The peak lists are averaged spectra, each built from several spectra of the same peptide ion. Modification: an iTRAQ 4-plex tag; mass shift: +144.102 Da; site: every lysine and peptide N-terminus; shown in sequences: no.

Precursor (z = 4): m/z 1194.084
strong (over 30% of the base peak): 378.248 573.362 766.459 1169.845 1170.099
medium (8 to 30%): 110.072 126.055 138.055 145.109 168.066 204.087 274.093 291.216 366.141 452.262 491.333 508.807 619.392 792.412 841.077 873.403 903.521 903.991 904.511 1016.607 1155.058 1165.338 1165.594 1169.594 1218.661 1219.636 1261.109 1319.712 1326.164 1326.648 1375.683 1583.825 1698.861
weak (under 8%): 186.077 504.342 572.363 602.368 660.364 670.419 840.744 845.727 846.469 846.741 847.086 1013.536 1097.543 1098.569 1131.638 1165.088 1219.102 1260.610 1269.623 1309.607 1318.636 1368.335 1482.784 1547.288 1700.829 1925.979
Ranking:
  SKS(+79.97)PPPPEEEAKDEEEDQTLVNLDTYTSDLHFQISK - 95%
Modifications: phosphorylation on S3
Formula: C194[13C]12H323N48[15N]4O75P
Intensity explained: 71%
Bond coverage: 17 of 35
Source protein: Heterogeneous nuclear ribonucleoprotein U-like protein 2 (Hnrnpul2, Q00PI9)
Matched peaks: {"y1": 291.216, "y2": 378.248, "y3": 491.333, "y4": 619.392, "y5": 766.459, "y6": 903.521, "y6²⁺": 452.262, "y7": 1016.607, "y7²⁺": 508.807, "y8": 1131.638, "y9": 1218.661, "y10": 1319.712, "y10²⁺": 660.364, "y11": 1482.784, "y12": 1583.825, "y12²⁺": 792.412, "y13": 1698.861, "y15": 1925.979, "y33³⁺": 1368.335, "b2": 504.342, "b18³⁺": 845.727, "y4-NH3": 602.368, "b3-H3PO4": 573.362, "b4-H3PO4": 670.419, "b12-H3PO4²⁺": 846.469, "b13-H3PO4²⁺": 903.991, "b16-H3PO4²⁺": 1097.543, "b17-H3PO4²⁺": 1155.058, "b18-H3PO4²⁺": 1219.102, "b19-H3PO4²⁺": 1269.623, "b19-H2O²⁺": 1309.607, "b20-H3PO4²⁺": 1326.164, "b21-H3PO4²⁺": 1375.683, "parent-H3PO4⁴⁺": 1169.594, "immonium H": 110.072, "intact tag": 145.109, "y6 iso1": 904.511, "parent-H3PO4⁴⁺ iso1": 1169.845, "parent-H3PO4⁴⁺ iso2": 1170.099, "b20-H3PO4²⁺ iso1": 1326.648}

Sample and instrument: Source species: Mus musculus. Fragmentation was carried out by HCD.